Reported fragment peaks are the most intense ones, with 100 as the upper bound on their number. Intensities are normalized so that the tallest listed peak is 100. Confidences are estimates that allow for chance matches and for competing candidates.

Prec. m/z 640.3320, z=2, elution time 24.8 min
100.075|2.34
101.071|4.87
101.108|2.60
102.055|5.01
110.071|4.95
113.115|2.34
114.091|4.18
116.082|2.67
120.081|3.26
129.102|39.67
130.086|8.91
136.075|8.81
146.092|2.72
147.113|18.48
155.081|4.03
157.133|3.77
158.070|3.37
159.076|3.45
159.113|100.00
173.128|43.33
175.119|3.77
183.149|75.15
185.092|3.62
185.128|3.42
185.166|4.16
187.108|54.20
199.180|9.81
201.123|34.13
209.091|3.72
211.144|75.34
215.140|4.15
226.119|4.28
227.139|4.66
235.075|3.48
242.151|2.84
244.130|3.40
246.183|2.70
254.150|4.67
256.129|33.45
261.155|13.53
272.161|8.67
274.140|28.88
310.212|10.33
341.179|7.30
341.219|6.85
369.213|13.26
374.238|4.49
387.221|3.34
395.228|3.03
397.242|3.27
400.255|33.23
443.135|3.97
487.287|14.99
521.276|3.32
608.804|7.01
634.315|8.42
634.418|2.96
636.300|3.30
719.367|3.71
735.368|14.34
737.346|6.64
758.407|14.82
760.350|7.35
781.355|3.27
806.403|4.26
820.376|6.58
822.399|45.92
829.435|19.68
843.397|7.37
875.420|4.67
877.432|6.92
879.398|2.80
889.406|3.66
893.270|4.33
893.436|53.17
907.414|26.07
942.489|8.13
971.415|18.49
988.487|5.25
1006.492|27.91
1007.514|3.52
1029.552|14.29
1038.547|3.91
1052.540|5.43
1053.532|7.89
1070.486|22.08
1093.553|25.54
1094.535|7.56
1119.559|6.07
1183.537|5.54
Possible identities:
#1 SVSLASTM[Oxidation]SPGVK 99%
Elemental formula: C53H94N14O20S | Calculated mass: 1278.6490 Da | Mass error: +0.4 ppm | Backbone bonds with an ion: 10 of 12 | Species: Pseudoramibacter alactolyticus | Measured neutral mass: 1278.649 Da
Interpreted peaks: 159.11 (a2); 187.11 (b2); 893.44 (y9); 822.40 (y8); 129.10 (y1-H2O); 256.13 (b3-H2O); 400.26 (y4); 274.14 (b3); 1093.55 (y11); 829.44 (y9-CH4SO); 147.11 (y1); 487.29 (y5); 758.41 (y8-CH4SO); 735.37 (y7); 1029.55 (y11-CH4SO); 369.21 (b4-H2O); 130.09 (y1-NH3); 272.16 (int. SLA); 634.32 (y6); 341.18 (int. SPGV); 875.42 (y9-H2O); 254.15 (int. PGV); 387.22 (b4); 246.18 (y2); 101.11 (immonium K)

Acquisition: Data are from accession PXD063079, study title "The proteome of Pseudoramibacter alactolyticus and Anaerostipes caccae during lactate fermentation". Species listed for the study: Anaerostipes caccae and Pseudoramibacter alactolyticus. Recorded for this sample: material: cells; time: mid-exponential phase. Enzyme: trypsin. Note that the data were acquired on Q Exactive with HCD fragmentation.